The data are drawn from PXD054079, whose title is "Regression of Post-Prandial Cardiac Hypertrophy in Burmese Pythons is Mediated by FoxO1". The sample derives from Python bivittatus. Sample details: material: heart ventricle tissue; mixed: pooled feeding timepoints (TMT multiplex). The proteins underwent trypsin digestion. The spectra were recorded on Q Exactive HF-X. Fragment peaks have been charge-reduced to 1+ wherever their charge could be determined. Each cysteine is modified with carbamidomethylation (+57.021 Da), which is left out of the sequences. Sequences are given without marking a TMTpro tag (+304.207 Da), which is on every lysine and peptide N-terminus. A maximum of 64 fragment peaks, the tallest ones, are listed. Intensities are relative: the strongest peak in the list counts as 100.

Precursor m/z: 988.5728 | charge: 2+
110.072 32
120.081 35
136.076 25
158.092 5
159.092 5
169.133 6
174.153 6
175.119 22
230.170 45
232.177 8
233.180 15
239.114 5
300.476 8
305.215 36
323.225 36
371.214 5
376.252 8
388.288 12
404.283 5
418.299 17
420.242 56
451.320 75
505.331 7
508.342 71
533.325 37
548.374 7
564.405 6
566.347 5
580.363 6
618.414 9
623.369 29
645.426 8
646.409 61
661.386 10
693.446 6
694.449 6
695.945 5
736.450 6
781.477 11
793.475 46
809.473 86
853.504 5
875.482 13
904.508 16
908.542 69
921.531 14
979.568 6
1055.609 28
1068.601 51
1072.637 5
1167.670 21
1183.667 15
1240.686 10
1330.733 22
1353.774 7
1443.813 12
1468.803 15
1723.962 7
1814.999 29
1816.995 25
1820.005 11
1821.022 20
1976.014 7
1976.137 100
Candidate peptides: {"DILYVFQGIDGK": "99%"}
Mods: only the fixed ones | Molecular formula: C80[13C]14H148N16[15N]4O25 | Precursor mass error: +1.8 ppm | Cleavages seen: 11 of 11 | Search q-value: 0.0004 | From protein: Gamma-tubulin complex component 3 (TUBGCP3, A0A9F2N8T1) | Location: 328-339 | Observed mass: 1975.131 Da | Order not shown by the fragments: none
Matched peaks: 120.081 [imm(F)] | 136.076 [imm(Y)] | 305.215 [intact tag] | 420.242 [b1] | 451.320 [y1] | 505.331 [a2] | 508.342 [y2] | 533.325 [b2] | 618.414 [a3] | 623.369 [y3] | 646.409 [b3] | 736.450 [y4] | 781.477 [a4] | 793.475 [y5] | 809.473 [b4] | 904.508 [y6-NH3] | 908.542 [b5] | 921.531 [y6] | 979.568 [precursor-H2O(2+)] | 1055.609 [b6] | 1068.601 [y7] | 1167.670 [y8] | 1183.667 [b7] | 1240.686 [b8] | 1330.733 [y9] | 1353.774 [b9] | 1443.813 [y10] | 1468.803 [b10] | 1976.137 [precursor]